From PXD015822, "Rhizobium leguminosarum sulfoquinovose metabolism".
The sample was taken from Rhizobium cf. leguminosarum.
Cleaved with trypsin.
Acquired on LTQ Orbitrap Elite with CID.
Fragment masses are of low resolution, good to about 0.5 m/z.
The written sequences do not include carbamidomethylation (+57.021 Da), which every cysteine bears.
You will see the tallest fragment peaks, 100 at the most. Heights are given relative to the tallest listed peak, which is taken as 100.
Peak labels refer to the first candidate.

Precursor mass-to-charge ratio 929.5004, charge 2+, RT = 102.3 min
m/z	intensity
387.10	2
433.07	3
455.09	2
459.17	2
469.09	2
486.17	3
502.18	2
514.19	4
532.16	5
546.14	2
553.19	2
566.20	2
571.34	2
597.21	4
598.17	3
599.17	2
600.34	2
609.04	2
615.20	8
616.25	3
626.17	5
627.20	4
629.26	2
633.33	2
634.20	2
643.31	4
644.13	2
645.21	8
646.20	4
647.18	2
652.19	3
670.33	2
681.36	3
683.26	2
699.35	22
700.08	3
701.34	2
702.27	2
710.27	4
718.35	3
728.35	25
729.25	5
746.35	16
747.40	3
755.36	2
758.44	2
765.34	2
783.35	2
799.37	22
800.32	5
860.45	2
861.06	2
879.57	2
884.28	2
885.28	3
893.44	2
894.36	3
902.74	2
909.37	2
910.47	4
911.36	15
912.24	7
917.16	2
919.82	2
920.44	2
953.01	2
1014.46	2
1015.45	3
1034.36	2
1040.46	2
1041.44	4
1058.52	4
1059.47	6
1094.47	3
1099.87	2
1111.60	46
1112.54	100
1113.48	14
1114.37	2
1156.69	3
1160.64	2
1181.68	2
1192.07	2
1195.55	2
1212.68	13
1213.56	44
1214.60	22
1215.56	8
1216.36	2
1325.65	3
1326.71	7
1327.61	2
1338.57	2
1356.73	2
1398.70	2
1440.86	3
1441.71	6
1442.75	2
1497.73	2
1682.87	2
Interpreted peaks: 502.18 (y4), 799.37 (y7), 1015.45 (y9), 1112.54 (y10), 1213.56 (y11), 1326.71 (y12), 1441.71 (y13), 532.16 (b5), 645.21 (b6), 746.35 (b7), 1059.47 (b10), 910.47 (y8-H2O), 911.36 (y8-NH3), 1094.47 (y10-H2O), 1195.55 (y11-H2O), 514.19 (b5-H2O), 728.35 (b7-H2O), 1041.44 (b10-H2O), 718.35 (a7), 646.20 (b6+i), 729.25 (b7-H2O+i), 747.40 (b7+i), 800.32 (y7+i), 912.24 (y8-NH3+i), 1113.48 (y10+i), 1214.60 (y11+i), 1327.61 (y12+i), 1442.75 (y13+i)
Top hit: VGFLDLTPSQ[+0.9840]PTVDVLR (0.80); other (0.20)
Neutral mass: 1856.986 Da